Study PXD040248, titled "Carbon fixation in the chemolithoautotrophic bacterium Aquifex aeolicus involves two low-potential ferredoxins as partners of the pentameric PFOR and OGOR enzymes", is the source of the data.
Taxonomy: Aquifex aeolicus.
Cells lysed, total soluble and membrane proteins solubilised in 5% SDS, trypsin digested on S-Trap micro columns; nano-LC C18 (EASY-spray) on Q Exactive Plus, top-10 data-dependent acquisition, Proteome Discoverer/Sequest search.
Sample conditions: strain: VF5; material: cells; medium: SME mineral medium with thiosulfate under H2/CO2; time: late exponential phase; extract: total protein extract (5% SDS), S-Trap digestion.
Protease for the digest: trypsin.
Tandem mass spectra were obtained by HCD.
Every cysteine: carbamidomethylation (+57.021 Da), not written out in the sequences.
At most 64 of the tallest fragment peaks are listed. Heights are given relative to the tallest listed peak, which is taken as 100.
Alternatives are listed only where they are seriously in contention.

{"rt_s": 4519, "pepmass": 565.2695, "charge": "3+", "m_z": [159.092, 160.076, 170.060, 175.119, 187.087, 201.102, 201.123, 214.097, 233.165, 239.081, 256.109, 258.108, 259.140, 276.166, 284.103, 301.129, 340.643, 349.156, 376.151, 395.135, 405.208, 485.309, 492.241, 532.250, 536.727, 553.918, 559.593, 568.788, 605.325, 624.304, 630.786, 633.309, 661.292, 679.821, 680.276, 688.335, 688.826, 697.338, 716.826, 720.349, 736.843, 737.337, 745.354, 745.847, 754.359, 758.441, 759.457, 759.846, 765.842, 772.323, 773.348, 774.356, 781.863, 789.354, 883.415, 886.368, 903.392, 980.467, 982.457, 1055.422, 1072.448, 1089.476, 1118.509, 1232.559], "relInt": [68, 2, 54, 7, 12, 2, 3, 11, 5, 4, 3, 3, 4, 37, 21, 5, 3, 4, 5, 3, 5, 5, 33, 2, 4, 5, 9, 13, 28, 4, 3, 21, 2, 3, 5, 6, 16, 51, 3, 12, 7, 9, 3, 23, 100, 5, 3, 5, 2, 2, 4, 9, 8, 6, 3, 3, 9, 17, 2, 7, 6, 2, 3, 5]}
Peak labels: 159.092 -> immonium W, 175.119 -> y1, 201.123 -> int IS, 258.108 -> int QE, 259.140 -> y2-NH3, 276.166 -> y2, 284.103 -> b2-NH3, 301.129 -> b2, 349.156 -> b5-NH3++, 376.151 -> int PYD, 405.208 -> y3, 492.241 -> y4, 532.250 -> int RPYD, 536.727 -> b8-NH3++, 559.593 -> prec-NH3+++, 568.788 -> y9++, 605.325 -> y5, 624.304 -> y10-H2O++, 633.309 -> y10++, 688.335 -> y11-H2O++, 688.826 -> y11-NH3++, 697.338 -> y11++, 720.349 -> y6, 745.354 -> y12-H2O++, 745.847 -> y12-NH3++, 754.359 -> y12++, 883.415 -> y7, 980.467 -> y8, 1072.448 -> b8-NH3, 1089.476 -> b8
Best match: WNQERPYDISETR (confidence 0.99)
PTMs: none
Molecular formula: C73H108N22O25
Theoretical neutral mass: 1692.7856 Da
Precursor mass error: +0.6 ppm
Cleavages seen: 12 of 12
Source protein: Uncharacterized protein aq_1163 (aq_1163, O67227)
Precursor neutral mass: 1692.787 Da
Stretches of unproven order: none